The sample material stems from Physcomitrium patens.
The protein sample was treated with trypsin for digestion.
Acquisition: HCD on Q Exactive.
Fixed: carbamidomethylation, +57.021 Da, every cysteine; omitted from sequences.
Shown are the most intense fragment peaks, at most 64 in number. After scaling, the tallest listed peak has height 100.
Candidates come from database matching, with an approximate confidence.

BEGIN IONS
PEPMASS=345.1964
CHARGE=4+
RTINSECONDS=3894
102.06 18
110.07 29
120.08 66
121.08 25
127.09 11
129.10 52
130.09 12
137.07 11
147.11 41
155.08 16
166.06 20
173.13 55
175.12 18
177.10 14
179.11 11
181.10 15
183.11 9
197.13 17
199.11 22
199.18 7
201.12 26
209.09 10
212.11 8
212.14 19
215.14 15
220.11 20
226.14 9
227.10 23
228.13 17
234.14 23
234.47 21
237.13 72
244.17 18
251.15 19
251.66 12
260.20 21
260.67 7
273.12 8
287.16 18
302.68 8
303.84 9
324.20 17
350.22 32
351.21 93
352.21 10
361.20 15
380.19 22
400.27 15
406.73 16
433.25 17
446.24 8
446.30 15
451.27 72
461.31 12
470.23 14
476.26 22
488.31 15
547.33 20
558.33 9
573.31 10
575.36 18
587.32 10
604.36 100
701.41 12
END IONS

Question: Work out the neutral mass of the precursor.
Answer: Result 1376.756 Da; calc: (m/z − 1.00728) × 4.

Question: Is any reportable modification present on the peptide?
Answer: No modification to report.

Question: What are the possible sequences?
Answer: VHITPEPGFRPK
Probability correct: 0.99

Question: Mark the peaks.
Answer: y5 = 604.36; y6++ = 351.21; b2 = 237.13; b4 = 451.27; F immonium = 120.08; y1-H2O = 129.10; y1 = 147.11; b3 = 350.22; H immonium = 110.07; int. PE = 227.10; int. TP = 199.11; y6+++ = 234.47; y4 = 547.33; int. HI = 251.15; E immonium = 102.06; y2 = 244.17; int. IT-H2O = 197.13; b4-H2O = 433.25; int. PG = 155.08; y7-H2O++ = 406.73; y3 = 400.27; int. IT = 215.14; int. GFR = 361.20; int. TP-H2O = 181.10; y6 = 701.41; y1-NH3 = 130.09; int. PG-CO = 127.09; int. PE-H2O = 209.09; b4++ = 226.14; y5++ = 302.68

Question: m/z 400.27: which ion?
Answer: The ion at m/z 400.27 is y3, corresponding to the last 3 residues (RPK), charge 1+.